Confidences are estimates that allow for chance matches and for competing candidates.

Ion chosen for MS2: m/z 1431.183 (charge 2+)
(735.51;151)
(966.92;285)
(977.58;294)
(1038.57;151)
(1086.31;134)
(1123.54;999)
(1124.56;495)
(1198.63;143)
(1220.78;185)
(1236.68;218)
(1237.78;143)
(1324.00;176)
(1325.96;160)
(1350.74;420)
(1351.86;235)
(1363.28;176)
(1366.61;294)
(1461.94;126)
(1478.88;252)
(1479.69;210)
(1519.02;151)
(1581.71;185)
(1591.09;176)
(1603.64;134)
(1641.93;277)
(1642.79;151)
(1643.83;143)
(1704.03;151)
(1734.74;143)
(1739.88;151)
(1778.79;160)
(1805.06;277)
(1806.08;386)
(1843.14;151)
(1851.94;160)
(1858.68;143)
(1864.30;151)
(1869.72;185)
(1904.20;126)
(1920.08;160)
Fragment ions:
ion	m/z
y10	1123.54
y10 M+1	1124.56
b12	1220.78
y11	1236.68
y11 M+1	1237.78
y12	1350.74
y12 M+1	1351.86
y13	1478.88
y13 M+1	1479.69
y14	1641.93
y14 M+1	1642.79
y15	1805.06
y16	1920.08
Match: SVN(deam)GVNASVLDYYQNIGTSENPVYEK [50%] / SVNGVN(deam)ASVLDYYQNIGTSENPVYEK [15%] / SVNGVNASVLDYYQNIGTSENPVYEK picked at isotope +1 [5%]

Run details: Organisms in this study: Bathymodiolus thermophilus and Bathymodiolus azoricus. Experimental condition: material: gill tissue. Digestion: trypsin. Expect fragment mass errors of up to 0.5 m/z.